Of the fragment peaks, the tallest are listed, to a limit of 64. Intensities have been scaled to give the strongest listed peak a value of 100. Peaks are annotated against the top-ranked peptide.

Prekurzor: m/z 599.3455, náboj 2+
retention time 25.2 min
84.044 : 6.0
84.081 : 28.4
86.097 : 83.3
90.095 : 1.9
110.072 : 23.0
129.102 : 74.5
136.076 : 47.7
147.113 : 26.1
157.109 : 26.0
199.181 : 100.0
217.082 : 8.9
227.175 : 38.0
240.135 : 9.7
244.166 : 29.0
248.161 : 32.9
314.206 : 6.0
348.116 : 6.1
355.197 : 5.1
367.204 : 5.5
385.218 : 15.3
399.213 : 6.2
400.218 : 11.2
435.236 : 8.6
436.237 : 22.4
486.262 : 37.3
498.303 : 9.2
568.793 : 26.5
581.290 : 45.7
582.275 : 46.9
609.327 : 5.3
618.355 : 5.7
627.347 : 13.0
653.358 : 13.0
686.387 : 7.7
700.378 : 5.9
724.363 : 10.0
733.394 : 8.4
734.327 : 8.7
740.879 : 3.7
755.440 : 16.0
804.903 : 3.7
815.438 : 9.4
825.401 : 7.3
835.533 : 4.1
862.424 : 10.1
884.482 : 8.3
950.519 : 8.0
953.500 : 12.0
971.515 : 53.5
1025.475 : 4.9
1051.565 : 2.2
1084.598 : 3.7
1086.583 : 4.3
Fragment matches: y1 +K at 147.113, y2 +T at 248.161, y3 +H at 385.218, y4 +I at 498.303, y5 +E at 627.347, y6 +K at 755.440, y7 +E at 884.482, y8 +S at 971.515, y8++ at 486.262, y9 +L at 1084.598, b2 +LL at 227.175, b3 +S at 314.206, b6 +EKE at 700.378, b8 +IH at 950.519, b9 +T at 1051.565, y1-H2O at 129.102, y3-H2O at 367.204, y5-H2O at 609.327, y8-H2O at 953.500, a2 at 199.181, internal-SE at 217.082, imm E-H2O at 84.044, imm K-NH3 at 84.081, imm L/I at 86.097, imm H at 110.072
Possible peptides:
#1 LLSEKEIHTK, almost certain, 99%
PTMs: none
Chemical formula: C53H92N14O17
Mass error: -0.0 ppm
Explained intensity: 61%
Bond coverage: 9 of 9
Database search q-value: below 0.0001
Organism: Mus musculus
Precursor neutral mass: 1196.676 Da
Residues the ladder does not order: none

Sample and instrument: The sample originates from Mus musculus. Conditions of this sample: material: nuclear extract; extract: GFP-trap immunoprecipitate. Proteolysis was carried out with trypsin. The instrument was Q Exactive HF-X, and the fragmentation method was HCD.